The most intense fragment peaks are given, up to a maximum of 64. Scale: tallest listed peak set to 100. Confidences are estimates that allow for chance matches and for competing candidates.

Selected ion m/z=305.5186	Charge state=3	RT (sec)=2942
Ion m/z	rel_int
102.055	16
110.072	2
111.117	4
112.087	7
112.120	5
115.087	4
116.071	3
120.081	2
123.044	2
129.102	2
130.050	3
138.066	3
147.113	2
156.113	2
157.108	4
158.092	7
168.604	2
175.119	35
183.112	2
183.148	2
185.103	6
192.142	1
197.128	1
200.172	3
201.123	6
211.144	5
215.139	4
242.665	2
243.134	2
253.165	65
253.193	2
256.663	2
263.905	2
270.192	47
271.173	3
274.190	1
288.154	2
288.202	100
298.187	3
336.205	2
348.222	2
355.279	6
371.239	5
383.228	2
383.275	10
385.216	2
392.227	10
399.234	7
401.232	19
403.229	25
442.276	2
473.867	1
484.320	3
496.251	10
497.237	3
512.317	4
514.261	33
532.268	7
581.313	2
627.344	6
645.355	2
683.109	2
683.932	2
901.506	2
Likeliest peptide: LRLEDLR [0.99]
Elemental formula: C39H71N13O12
Calculated monoisotopic mass: 913.5345 Da
Cleavages seen: 6 of 6
From protein: Ribulose bisphosphate carboxylase large chain (rbcL, P06292)
Location: 133-139
Organism: Marchantia polymorpha
Cleavage: one end was not made by the enzyme
Peak annotations: 102.06: immonium E, 112.09: immonium R-NH3, 157.11: y1-H2O+, 158.09: y1-NH3+, 175.12: y1+, 192.14: b3++, 215.14: internal LE-CO, 243.13: internal LE, 253.17: b2-NH3+, 256.66: b4++, 270.19: b2+, 271.17: y2-NH3+, 288.20: y2+, 355.28: a3+, 383.28: b3+, 385.22: y3-H2O+, 392.23: y6-H2O++, 399.23: internal RLE, 401.23: y6++, 403.23: y3+, 484.32: a4+, 512.32: b4+, 514.26: y4-H2O+, 532.27: y4+, 627.34: b5+, 645.36: y5+

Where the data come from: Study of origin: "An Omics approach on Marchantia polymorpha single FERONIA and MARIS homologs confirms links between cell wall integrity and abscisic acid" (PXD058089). The specimen is from Marchantia polymorpha. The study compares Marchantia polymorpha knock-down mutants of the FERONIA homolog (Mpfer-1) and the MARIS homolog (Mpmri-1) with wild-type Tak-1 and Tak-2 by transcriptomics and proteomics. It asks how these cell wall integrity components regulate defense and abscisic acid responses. Conditions of this sample: run type: fraction series; material: thallus with rhizoids; pooled conditions: Tak-1, Tak-2, Mpfer-1, Mpmri-1; extract: strong cation exchange fractionation; fraction: SCX fraction 8. Enzymatic digestion was performed using trypsin. The spectra come from Q Exactive Plus, and fragmentation was by HCD.